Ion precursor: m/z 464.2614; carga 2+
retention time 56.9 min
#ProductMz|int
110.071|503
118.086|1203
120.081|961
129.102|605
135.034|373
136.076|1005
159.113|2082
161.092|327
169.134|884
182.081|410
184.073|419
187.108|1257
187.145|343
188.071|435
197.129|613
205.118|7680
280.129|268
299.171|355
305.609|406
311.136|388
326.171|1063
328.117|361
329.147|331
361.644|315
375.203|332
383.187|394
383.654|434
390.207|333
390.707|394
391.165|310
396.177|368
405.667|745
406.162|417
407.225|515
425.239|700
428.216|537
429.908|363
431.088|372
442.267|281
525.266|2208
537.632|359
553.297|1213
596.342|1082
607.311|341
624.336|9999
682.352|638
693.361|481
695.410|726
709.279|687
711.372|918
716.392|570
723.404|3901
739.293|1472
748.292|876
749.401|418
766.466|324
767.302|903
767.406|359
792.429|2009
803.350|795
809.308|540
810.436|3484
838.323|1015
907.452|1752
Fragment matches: 118.086 y1+ | 169.134 a2+ | 187.108 y2-H2O+ | 197.129 b2+ | 205.118 y2+ | 299.171 int QAV | 311.136 int EQA-H2O | 326.171 int PVE | 329.147 int EQA | 407.225 b4-H2O+ | 425.239 b4+ | 428.216 int VEQA | 525.266 int PVEQA | 553.297 b5+ | 596.342 a6+ | 607.311 b6-NH3+ | 624.336 b6+ | 695.410 a7+ | 723.404 b7+ | 792.429 b8-H2O+ | 810.436 b8+
Peptide: VPVEQAVSV
Confidence in the match: 0.98
Modifications: none | Elemental formula: C41H70N10O14 | Monoisotopic mass: 926.5073 Da | Precursor error: +1.0 ppm | Explained intensity: 61% | Backbone bonds with an ion: 6 of 8 | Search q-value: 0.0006 | Source protein: Lethal(2) giant larvae protein homolog 1 (LLGL1, Q15334) | Protein positions: 546-554 | Organism: Homo sapiens | Stretches of unproven order: V1-P2, V3-E4

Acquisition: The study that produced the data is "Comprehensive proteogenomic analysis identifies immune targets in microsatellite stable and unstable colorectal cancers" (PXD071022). The sample was sourced from Homo sapiens. Recorded for this sample: material: primary tumor tissue (colon); clinical group: colorectal adenocarcinoma; extract: HLA class I peptides (W6/32 immunoprecipitation). No protease was added before measurement. MS/MS acquired on Orbitrap Ascend.